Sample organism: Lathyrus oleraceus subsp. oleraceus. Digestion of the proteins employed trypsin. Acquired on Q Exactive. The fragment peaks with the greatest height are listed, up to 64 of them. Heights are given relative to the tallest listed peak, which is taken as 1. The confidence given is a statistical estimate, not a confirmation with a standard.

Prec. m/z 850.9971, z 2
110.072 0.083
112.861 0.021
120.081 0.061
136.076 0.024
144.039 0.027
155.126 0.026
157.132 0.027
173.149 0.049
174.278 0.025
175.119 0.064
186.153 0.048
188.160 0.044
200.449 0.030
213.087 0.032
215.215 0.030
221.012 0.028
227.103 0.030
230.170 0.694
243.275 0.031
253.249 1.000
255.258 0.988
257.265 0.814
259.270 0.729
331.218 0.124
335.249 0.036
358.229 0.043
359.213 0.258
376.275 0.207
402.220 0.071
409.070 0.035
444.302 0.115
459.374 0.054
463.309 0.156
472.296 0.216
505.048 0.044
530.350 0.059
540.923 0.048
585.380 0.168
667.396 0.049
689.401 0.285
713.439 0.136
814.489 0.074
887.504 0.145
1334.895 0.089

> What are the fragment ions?
376.275 y1 +K(tmt); 463.309 y2 +S; 689.401 y4 +PE; 887.504 y6 +PT; 359.213 b1 +(tmt)-E; 472.296 b2 +I; 585.380 b3 +L; 713.439 b4 +Q; 814.489 b5 +T; 331.218 a1; 444.302 a2; 230.170 whole tag

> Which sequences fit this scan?
(tmt)-EILQTPTPESK(tmt) [high, 99%]